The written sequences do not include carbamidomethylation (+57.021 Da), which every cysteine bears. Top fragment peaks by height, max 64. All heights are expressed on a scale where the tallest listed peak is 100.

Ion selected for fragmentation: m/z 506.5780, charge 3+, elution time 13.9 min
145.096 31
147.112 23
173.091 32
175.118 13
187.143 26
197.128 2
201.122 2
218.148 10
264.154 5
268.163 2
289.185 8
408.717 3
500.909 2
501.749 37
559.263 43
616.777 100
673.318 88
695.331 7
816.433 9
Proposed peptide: ATLDDADQNREAAK [confident]
PTMs: none | Calculated monoisotopic mass: 1516.7118 Da | Precursor error: +0.3 ppm | Share of listed intensity explained: 87% | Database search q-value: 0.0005 | Measured neutral mass: 1516.712 Da | Residues whose order the peaks leave open: A1-T2, A6-D7, Q8-E11
Identified fragments: 145.096 (y3++); 147.112 (y1); 173.091 (b2); 201.122 (y2-NH3); 218.148 (y2); 268.163 (b3-H2O); 289.185 (y3); 408.717 (y7++); 501.749 (y9++); 559.263 (y10++); 616.777 (y11++); 673.318 (y12++); 816.433 (y7)

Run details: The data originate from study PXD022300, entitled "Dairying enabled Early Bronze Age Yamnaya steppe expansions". Sample conditions: organism: Homo sapiens; material: dental calculus (ancient). Cleaved with trypsin. Tandem mass spectra were obtained on Q Exactive HF.